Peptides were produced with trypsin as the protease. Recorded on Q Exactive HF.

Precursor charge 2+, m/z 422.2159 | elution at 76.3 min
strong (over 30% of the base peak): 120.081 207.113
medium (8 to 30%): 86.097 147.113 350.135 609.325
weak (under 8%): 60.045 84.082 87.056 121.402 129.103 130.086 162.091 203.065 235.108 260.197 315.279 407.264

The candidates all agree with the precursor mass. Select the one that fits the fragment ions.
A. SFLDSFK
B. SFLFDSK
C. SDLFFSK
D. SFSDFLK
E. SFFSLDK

Answer: D, SFSDFLK. b and y ions that find a matching peak: 3 for A, 3 for B, 2 for C, 5 for D and 3 for E.

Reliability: 0.99
Fragment matches: 207.113 a2 | 120.081 imm. F | 609.325 y5 | 350.135 internal FSD | 86.097 imm. L/I | 147.113 y1 | 129.103 y1-18 | 260.197 y2 | 60.045 a1 | 407.264 y3 | 203.065 internal SD | 130.086 y1-17 | 235.108 b2 | 84.082 imm. K-17